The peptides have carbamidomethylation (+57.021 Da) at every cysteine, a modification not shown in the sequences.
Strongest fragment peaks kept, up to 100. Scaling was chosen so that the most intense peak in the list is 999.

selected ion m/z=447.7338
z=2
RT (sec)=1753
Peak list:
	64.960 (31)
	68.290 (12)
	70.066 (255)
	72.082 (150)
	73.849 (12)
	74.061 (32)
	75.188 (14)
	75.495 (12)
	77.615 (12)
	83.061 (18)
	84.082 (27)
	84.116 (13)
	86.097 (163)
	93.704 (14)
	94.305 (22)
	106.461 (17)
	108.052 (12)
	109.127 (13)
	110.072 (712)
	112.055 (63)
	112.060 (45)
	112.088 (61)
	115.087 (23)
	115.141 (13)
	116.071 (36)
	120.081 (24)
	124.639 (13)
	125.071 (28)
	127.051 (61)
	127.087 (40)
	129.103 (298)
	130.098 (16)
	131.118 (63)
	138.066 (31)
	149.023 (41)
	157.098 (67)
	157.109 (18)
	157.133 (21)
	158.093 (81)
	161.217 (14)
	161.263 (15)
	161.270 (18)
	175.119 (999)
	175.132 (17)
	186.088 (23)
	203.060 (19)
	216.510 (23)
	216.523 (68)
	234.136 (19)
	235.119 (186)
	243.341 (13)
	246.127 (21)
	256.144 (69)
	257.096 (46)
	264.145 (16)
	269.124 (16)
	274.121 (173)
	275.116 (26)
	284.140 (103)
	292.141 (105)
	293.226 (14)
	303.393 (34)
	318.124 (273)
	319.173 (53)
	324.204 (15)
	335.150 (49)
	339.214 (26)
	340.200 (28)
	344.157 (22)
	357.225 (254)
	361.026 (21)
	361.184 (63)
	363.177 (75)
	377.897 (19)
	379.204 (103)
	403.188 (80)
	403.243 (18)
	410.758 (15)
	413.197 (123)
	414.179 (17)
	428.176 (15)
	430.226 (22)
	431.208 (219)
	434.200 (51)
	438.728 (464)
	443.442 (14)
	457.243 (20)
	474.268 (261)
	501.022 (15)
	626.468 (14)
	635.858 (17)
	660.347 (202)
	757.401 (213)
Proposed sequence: HPWIGER
How sure: firm, 98%
PTMs: none
Error: +2.5 ppm
Intensity explained: 55%
Backbone bonds with an ion: 5 of 6
Protein: Small ribosomal subunit protein uS4 (rps4, Q6LXN0)
Observed mass: 893.453 Da
Ion assignments:
175.119 → y1
110.072 → immonium H
438.728 → precursor-18^2
474.268 → y4
70.066 → immonium P
757.401 → y6
660.347 → y5
235.119 → b2
86.097 → immonium L/I
284.140 → int PW
379.204 → y6^2
158.093 → y1-17
403.188 → b3-18
256.144 → int PW-28
361.184 → y3
112.088 → immonium R-17
344.157 → y3-17
457.243 → y4-17
157.109 → y1-18

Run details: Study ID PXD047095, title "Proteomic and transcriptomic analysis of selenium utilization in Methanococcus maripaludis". The sample is from Methanococcus maripaludis. Cell pellets lysed in urea/thiourea, reduced with DTT, alkylated with iodoacetamide, trypsin digested, ZipTip C18 desalted; nanoLC on Acclaim PepMap C18 with label-free DDA on a Q Exactive HF via NanoMate. Conditions of this sample: strain: JJ (DSM 2067); genome: CP026606; material: cells; medium: McSe medium. Proteolysis: trypsin. Note that fragmentation was by HCD.